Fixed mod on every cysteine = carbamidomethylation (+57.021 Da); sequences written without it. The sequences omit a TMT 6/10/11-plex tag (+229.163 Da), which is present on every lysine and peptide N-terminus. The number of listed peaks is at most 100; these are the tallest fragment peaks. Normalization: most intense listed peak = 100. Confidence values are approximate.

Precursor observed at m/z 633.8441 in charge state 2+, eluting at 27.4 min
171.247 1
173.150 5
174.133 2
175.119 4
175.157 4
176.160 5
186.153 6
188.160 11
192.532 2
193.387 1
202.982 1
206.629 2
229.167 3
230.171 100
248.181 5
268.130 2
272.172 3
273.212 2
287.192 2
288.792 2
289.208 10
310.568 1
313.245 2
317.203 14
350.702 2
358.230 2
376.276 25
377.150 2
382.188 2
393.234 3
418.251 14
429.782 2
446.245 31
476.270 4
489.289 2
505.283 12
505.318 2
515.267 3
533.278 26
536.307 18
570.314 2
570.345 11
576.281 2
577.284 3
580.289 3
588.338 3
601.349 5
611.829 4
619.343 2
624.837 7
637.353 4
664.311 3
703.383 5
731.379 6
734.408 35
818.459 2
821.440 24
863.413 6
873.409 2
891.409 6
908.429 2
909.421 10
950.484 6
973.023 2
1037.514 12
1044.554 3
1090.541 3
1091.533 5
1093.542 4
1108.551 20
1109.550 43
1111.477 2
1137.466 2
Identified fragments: 230.171 whole tag, 289.208 a1, 317.203 b1, 376.276 y1, 418.251 a2, 446.245 b2, 505.283 a3, 515.267 b3-H2O, 533.278 b3, 536.307 y2, 619.343 y3-H2O, 624.837 precursor-H2O++, 637.353 y3, 703.383 a5, 731.379 b5, 734.408 y4, 821.440 y5, 863.413 a6, 891.409 b6, 950.484 y6
Rank 1: SESPTCK
P(correct): 0.99
Close rivals: none
Molecular formula: C47[13C]8H93N11[15N]2O18S; Mass error: +3.6 ppm; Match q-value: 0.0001; Source protein: FXYD domain-containing ion transport regulator 7 (Fxyd7, P59648); Protein positions: 58-64; Species: Mus musculus; Precursor neutral mass: 1265.674 Da

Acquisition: Taxonomy: Mus musculus. The sample: material: spinal cord, Triton X-100 insoluble fraction; extract: 0.5% Triton X-100 insoluble fraction. The peptides come from proteins digested with trypsin. Mass spectrometer used: Orbitrap Fusion Lumos.